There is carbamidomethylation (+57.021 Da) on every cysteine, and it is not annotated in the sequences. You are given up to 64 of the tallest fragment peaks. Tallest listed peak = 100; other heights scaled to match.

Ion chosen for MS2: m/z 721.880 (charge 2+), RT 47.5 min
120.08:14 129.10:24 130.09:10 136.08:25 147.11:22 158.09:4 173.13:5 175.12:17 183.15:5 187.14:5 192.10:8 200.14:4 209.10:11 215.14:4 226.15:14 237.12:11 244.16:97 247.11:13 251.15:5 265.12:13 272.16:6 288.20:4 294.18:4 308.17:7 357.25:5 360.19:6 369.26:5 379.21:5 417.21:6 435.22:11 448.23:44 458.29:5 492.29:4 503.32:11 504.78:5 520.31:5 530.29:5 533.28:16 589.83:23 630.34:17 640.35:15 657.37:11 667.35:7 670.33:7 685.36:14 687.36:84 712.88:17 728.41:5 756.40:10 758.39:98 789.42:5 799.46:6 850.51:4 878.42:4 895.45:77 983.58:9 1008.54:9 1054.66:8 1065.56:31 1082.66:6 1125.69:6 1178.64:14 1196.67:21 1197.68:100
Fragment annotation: 175.12: y1, 288.20: y2, 533.28: y4, 630.34: y5, 687.36: y6, 758.39: y7, 895.45: y8, 448.23: y8 2+, 1008.54: y9, 504.78: y9 2+, 1065.56: y10, 1178.64: y11, 589.83: y11 2+, 640.35: y12 2+, 265.12: b2, 435.22: b4, 685.36: b6, 756.40: b7, 158.09: y1-NH3, 670.33: y6-NH3, 878.42: y8-NH3, 247.11: b2-H2O, 360.19: b3-H2O, 417.21: b4-H2O, 530.29: b5-H2O, 667.35: b6-H2O, 237.12: a2, 657.37: a6, 728.41: a7, 712.88: precursor-H2O 2+, 187.14: int(TL-CO), 209.10: int(HA), 215.14: int(TL), 251.15: int(LH), 272.16: int(TLG), 308.17: int(GLH), 379.21: int(GLHA), 136.08: imm(Y)
Top candidate: YTLGLHAGPMNLR - almost certain
Mods: none | Matched intensity: 62% | Protein's organism: Homo sapiens | Precursor neutral mass: 1441.745 Da | Order taken from the database: M10-N11

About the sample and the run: The biological source of the sample is Homo sapiens. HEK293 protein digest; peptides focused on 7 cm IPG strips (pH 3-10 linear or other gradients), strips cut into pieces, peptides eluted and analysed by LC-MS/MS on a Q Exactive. Experimental condition: run type: fraction series; strain: HEK293; material: cells; dose: 1 mg peptide; fraction: 06. Protease used: trypsin. Fragmentation type: HCD.